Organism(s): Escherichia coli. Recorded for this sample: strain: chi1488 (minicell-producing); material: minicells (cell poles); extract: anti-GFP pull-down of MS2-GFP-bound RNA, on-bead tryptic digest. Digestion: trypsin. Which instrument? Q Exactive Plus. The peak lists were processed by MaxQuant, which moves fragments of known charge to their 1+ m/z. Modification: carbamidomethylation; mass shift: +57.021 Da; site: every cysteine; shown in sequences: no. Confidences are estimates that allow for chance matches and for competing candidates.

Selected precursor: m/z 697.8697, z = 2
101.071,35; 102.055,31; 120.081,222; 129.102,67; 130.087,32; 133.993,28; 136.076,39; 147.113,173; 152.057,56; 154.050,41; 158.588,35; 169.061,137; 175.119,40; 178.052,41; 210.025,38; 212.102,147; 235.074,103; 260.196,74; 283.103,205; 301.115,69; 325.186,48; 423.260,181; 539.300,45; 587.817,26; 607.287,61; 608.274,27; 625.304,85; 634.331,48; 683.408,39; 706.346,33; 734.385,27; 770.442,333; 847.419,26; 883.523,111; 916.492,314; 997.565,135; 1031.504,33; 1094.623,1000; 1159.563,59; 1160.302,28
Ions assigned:
mz,ion
147.11,y1 +K
260.20,y2 +L
423.26,y3 +Y
683.41,y5 +FI
770.44,y6 +S
883.52,y7 +L
997.57,y8 +N
1094.62,y9 +P
301.12,b3 +EGN
129.10,y1-H2O
130.09,y1-NH3
539.30,y9-NH3 2+
169.06,b2-H2O
283.10,b3-H2O
607.29,b6-H2O
608.27,b6-NH3
102.06,a1
212.10,internal NP
325.19,internal PNL
120.08,F immonium
136.08,Y immonium
Sequence: EGNPNLSFIYLK
How sure: 99%
Lower-ranked matches: none close
Modifications: none
Monoisotopic mass: 1393.7242 Da
Intensity explained: 74%
Backbone bonds with an ion: 8 of 11
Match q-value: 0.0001
Protein match: Thermoresistant gluconokinase (gntK, P46859)
Observed mass: 1393.725 Da
Residues whose order the peaks leave open: E1-N3, F8-I9